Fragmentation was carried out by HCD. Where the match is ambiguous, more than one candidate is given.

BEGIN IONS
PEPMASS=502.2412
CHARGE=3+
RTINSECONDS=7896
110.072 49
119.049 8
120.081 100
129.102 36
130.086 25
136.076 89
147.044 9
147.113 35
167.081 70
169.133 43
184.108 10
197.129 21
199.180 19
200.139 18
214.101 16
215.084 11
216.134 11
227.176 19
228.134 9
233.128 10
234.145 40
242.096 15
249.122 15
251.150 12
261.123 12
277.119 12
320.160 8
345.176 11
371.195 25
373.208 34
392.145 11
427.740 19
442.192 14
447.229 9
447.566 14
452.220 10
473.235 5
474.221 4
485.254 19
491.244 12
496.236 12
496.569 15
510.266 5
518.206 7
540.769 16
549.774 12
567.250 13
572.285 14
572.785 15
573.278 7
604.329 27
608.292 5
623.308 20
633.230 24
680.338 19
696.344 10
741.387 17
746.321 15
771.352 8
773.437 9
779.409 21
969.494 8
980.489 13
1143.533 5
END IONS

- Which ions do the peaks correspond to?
  147.11 y1, 234.15 y2, 491.24 y4, 604.33 y5, 741.39 y6, 371.20 y6++, 427.74 y7++, 969.49 y8, 485.25 y8++, 549.77 y9++, 623.31 y10++, 129.10 y1-H2O, 130.09 y1-NH3, 216.13 y2-H2O, 345.18 y3-H2O, 473.24 y4-H2O, 474.22 y4-NH3, 540.77 y9-H2O++, 242.10 b2-H2O, 518.21 b4-H2O, 633.23 b5-H2O, 746.32 b6-H2O, 442.19 b7-H2O++, 496.24 prec-H2O+++, 496.57 prec-NH3+++, 249.12 FE-CO internal, 251.15 LH internal, 277.12 FE internal, 392.15 FED internal, 110.07 H immonium, 120.08 F immonium

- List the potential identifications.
  QMFEDLHIQESK
How sure: confident
Other possibilities: none

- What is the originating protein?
  Multimerin-1 (MMRN1, Q13201), residues 562 to 573.